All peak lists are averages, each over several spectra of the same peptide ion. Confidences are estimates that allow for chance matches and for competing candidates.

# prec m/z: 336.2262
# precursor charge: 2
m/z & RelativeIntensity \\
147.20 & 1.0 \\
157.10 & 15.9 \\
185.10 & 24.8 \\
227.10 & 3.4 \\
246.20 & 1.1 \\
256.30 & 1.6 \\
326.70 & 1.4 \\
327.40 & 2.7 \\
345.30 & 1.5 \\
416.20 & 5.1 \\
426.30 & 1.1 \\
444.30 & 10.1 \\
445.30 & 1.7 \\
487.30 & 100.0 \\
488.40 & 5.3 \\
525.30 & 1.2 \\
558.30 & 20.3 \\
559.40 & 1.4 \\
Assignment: LAAAVVK [about even]; or IAAAVVK [about even]
These differ only by I and L, which have the same mass.
Assignments for the leading candidate: 246.20 y2 +VK | 345.30 y3 +V | 416.20 y4 +A | 487.30 y5 +A | 558.30 y6 +A | 185.10 b2 +LA | 426.30 b5 +AAV | 157.10 a2 | 488.40 y5 13C | 559.40 y6 13C

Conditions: organism=Schizosaccharomyces pombe. Peptide fragmentation: CID. Fragment masses are of low resolution, good to about 0.5 m/z.